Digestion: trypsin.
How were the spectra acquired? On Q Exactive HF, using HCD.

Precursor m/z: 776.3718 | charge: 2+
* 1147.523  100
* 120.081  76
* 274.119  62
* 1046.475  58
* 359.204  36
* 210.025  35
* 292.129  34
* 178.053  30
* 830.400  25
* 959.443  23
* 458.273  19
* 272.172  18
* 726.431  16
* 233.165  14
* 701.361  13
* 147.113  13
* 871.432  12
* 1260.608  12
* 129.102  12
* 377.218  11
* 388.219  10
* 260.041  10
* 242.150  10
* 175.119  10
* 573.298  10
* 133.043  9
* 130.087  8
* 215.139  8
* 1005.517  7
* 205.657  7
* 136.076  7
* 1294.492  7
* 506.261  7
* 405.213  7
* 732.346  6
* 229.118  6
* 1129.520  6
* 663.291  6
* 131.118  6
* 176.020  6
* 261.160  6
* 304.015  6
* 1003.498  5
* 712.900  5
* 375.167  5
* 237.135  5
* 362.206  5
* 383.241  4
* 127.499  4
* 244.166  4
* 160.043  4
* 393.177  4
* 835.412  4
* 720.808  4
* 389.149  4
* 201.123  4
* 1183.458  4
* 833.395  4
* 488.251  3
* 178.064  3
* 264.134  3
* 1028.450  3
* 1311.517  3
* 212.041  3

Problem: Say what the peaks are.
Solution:
y1 +R: 175.119
y2 +P: 272.172
y3 +S: 359.204
y4 +V: 458.273
y5 +D: 573.298
y6 +Q: 701.361
y7 +E: 830.400
y8 +E: 959.443
y9 +S: 1046.475
y10 +T: 1147.523
y11 +I: 1260.608
b3 +GSF: 292.129
b4 +I: 405.213
b5 +T: 506.261
y10-H2O: 1129.520
b3-H2O: 274.119
b5-H2O: 488.251
a3: 264.134
a4: 377.218
int. IT: 215.139
int. FI-CO: 233.165
int. FI: 261.160
int. FIT: 362.206
Imm-F: 120.081

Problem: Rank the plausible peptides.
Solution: GSFITSEEQDVSPR
Probability correct: 99%
Not ruled out: none close

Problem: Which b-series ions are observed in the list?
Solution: b3, b4 and b5.

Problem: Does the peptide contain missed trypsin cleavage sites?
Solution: No missed sites.

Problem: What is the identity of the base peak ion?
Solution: m/z 1147.523 is labelled y10, which refers to the last 10 residues (TSEEQDVSPR), charge 1+.